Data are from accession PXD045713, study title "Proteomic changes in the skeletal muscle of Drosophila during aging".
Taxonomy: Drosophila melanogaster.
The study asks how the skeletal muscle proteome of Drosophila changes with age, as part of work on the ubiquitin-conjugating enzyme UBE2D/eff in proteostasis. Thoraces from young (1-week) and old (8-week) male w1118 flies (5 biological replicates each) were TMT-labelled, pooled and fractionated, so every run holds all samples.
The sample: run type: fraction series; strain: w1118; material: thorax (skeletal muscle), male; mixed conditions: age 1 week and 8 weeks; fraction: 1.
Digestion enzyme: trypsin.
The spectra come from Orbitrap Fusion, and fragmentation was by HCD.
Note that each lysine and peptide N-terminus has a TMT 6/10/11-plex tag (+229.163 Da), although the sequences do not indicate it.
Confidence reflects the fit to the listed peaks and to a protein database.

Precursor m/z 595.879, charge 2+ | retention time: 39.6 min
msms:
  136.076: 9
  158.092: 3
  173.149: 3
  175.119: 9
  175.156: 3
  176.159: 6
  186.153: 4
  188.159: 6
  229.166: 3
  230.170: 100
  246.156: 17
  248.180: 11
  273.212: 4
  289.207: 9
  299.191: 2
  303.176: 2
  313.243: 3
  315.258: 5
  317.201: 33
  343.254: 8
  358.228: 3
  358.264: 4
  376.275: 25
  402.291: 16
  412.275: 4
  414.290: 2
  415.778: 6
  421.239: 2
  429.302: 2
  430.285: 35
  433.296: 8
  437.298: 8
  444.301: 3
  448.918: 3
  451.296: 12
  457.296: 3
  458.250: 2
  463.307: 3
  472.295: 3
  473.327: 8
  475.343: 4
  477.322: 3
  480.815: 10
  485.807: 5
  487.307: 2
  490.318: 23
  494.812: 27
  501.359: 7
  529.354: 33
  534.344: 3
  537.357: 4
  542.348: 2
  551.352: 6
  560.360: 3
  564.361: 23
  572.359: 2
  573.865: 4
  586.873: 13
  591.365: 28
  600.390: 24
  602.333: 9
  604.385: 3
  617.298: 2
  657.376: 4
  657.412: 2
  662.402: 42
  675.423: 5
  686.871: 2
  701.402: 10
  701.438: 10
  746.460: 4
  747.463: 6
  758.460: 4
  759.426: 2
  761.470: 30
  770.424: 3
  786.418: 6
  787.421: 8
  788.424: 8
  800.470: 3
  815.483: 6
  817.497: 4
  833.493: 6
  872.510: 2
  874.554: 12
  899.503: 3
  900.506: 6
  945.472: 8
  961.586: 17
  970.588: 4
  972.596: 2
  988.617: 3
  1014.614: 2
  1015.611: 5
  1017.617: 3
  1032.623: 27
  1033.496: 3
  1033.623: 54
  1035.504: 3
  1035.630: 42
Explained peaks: {"230.17": "intact tag", "289.21": "a1", "317.20": "b1", "358.26": "y1-H2O", "376.28": "y1", "402.29": "a2", "412.28": "b2-H2O", "430.29": "b2", "433.30": "y2", "490.32": "y3", "501.36": "a3", "529.35": "b3", "586.87": "p-H2O++", "591.37": "y4", "600.39": "b4", "662.40": "y5", "701.44": "b5", "758.46": "b6", "761.47": "y6", "815.48": "b7", "874.55": "y7"}
Interpretation: SIVATGGK, 99%
Modifications: only the fixed ones
Elemental formula: C47[13C]8H97N11[15N]2O15
Explained intensity: 47%
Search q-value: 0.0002
Protein match: LD47540p (l(2)k09848, Q7K4B2)
Organism: Drosophila melanogaster
Order taken from the database: none